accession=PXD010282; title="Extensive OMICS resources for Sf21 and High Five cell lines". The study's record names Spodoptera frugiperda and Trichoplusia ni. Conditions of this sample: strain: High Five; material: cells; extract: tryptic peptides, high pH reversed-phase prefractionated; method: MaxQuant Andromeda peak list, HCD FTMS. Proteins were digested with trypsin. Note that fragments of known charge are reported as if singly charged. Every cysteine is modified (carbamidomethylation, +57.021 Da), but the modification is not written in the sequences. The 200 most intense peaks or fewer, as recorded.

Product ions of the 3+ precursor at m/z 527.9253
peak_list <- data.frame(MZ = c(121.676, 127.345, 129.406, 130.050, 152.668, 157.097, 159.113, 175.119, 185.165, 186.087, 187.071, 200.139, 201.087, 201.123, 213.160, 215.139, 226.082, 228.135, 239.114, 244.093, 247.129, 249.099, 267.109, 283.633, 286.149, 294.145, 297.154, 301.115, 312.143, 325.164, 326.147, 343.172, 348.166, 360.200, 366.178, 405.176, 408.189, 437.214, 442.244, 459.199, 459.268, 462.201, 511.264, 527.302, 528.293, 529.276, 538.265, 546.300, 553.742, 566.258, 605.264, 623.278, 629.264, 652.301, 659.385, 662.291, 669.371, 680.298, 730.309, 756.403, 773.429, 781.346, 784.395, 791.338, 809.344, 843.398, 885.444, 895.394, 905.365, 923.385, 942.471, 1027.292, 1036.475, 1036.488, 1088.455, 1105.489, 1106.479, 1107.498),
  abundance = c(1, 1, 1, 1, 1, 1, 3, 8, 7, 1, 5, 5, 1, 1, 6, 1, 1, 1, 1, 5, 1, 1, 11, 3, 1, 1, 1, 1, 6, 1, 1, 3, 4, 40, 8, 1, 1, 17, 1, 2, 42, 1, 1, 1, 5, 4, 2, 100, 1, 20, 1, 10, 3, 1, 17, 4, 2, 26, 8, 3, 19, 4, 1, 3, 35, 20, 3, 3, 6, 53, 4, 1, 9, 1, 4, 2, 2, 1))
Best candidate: HEVAEGGENLSVGQR
ID confidence: secure
Modified residues: none; Chemical formula: C64H104N22O25; Calculated mass: 1580.7543 Da; Explained intensity: 85%; Cleavages seen: 12 of 14; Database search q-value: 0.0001; Stretches of unproven order: H1-E2, G13-Q14
Peak labels:
546.300  y5
923.385  b9
459.268  y4
360.200  y3
809.344  b8
680.298  b7
566.258  b5
773.429  y7
659.385  y6
437.214  b4
267.109  b2
623.278  b6
1036.475  b10
366.178  b3
175.119  y1
312.143  b6++
244.093  internal EN
200.139  internal NL-CO
187.071  internal EG
781.346  a8
942.471  y9-NH3
662.291  b7-H2O
348.166  b3-H2O
885.444  y8-NH3
895.394  a9
791.338  b8-H2O
343.172  y3-NH3
283.633  b5++
756.403  y7-NH3
1105.489  b11-H2O
1106.479  b11-NH3
538.265  a5
201.123  internal LS
442.244  y4-NH3
228.135  internal NL
239.114  a2
553.742  b11-NH3++
249.099  b2-H2O
286.149  y2-NH3
301.115  internal GEN
462.201  b9++
186.087  internal GQ
201.087  internal AE
226.082  internal EN-H2O
605.264  b6-H2O
405.176  b8++
157.097  internal VG